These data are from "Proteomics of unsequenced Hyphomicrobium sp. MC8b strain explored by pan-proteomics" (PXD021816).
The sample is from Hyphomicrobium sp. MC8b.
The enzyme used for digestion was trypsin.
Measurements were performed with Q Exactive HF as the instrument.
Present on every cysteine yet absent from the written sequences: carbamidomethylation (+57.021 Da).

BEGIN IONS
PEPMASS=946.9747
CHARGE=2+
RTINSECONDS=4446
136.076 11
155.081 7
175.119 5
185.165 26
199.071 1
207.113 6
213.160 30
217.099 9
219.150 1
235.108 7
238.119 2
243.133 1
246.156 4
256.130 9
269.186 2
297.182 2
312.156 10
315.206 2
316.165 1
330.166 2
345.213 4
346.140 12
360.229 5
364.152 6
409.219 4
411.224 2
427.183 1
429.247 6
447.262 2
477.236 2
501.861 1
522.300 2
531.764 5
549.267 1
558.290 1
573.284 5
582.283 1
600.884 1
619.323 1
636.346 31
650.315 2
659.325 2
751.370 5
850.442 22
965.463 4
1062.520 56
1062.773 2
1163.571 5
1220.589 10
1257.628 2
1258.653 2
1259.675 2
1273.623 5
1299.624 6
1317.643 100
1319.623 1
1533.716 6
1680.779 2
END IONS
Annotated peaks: 175.119 is y1, 246.156 is y2, 409.219 is y3, 522.300 is y4, 636.346 is y5, 751.370 is y6, 850.442 is y7, 965.463 is y8, 1062.520 is y9, 531.764 is y9(2+), 1163.571 is y10, 582.283 is y10(2+), 1220.589 is y11, 1317.643 is y12, 659.325 is y12(2+), 1533.716 is y14, 1680.779 is y15, 213.160 is b2, 360.229 is b3, 447.262 is b4, 619.323 is y5-NH3, 573.284 is y10-H2O(2+), 1299.624 is y12-H2O, 650.315 is y12-H2O(2+), 429.247 is b4-H2O, 558.290 is b5-H2O, 185.165 is a2, 155.081 is int. PG, 207.113 is int. FS-CO, 217.099 is int. FS-H2O, 235.108 is int. FS, 238.119 is int. PGT-H2O, 256.130 is int. PGT, 312.156 is int. PDV, 346.140 is int. FSE-H2O, 364.152 is int. FSE, 427.183 is int. PDVD, 136.076 is Imm-Y
First choice: LVFSEPGTPDVDNLYAR (near certain)
Mods: none | Elemental formula: C85H129N21O28 | Bond coverage: 15 of 16 | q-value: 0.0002 | Precursor neutral mass: 1891.935 Da